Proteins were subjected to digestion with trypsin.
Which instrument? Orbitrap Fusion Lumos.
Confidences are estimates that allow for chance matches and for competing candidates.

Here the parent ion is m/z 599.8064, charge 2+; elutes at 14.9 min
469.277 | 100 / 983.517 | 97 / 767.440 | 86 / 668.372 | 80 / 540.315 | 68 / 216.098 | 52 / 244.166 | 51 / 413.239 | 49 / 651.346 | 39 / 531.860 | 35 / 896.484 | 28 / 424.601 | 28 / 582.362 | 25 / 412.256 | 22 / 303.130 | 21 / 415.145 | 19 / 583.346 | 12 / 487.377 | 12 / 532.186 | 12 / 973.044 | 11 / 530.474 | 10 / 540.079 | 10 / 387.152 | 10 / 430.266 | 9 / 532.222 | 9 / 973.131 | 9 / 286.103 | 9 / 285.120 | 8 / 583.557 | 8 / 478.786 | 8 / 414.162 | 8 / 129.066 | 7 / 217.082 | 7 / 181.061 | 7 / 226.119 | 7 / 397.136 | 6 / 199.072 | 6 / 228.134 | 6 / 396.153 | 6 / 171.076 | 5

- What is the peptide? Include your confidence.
  TNSEVQAPQPK
Probability correct: 0.99
Close rivals: none in contention

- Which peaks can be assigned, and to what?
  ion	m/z
y4	469.277
y9	983.517
y7	767.440
y6	668.372
y5	540.315
b2	216.098
y2	244.166
y6-NH3	651.346
y8	896.484
b3	303.130
b4-NH3	415.145
b3-NH3	286.103
b3-H2O	285.120
b4-H2O	414.162
internal-SE	217.082
internal-PQ	226.119
b2-NH3	199.072
internal-VQ	228.134

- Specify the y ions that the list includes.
  y2, y4, y5, y6, y7, y8 and y9.